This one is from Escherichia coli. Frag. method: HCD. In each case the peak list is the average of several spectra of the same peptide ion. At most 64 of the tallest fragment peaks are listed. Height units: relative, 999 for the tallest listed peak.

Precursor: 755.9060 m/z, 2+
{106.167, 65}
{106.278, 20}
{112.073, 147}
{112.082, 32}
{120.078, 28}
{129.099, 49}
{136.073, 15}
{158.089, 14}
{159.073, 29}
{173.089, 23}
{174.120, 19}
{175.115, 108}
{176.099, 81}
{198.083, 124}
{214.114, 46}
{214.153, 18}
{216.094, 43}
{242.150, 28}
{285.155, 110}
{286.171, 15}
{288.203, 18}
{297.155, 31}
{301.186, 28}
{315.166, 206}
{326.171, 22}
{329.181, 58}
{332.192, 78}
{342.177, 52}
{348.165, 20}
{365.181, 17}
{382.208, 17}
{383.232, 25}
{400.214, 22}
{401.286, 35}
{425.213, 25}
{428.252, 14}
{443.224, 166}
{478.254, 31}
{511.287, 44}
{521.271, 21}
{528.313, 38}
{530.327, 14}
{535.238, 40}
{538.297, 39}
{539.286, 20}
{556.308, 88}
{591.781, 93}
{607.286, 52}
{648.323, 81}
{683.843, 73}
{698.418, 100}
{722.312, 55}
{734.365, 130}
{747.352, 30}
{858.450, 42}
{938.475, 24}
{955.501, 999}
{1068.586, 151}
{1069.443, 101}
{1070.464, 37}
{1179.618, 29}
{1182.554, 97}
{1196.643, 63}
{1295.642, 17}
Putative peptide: TGK[Formyl]QLPC[Carbamidomethyl]PAELLR (confidence 80%); else [Formyl]-TGKQLPC[Carbamidomethyl]PAELLR (confidence 20%)
Explained peaks, taking the likeliest candidate: 288.203 -> y2 +LR | 401.286 -> y3 +L | 530.327 -> y4 +E | 698.418 -> y6 +PA | 858.450 -> y7 +C[Carbamidomethyl] | 955.501 -> y8 +P | 478.254 -> y8²⁺ | 1068.586 -> y9 +L | 1196.643 -> y10 +Q | 315.166 -> b3 +TGK[Formyl] | 443.224 -> b4 +Q | 556.308 -> b5 +L | 938.475 -> y8-NH3 | 1179.618 -> y10-NH3 | 297.155 -> b3-H2O | 425.213 -> b4-H2O | 538.297 -> b5-H2O | 539.286 -> b5-NH3 | 528.313 -> a5 | 214.114 -> internal GK[Formyl] | 214.153 -> internal QL-CO | 242.150 -> internal QL | 285.155 -> internal K[Formyl]Q | 342.177 -> internal GK[Formyl]Q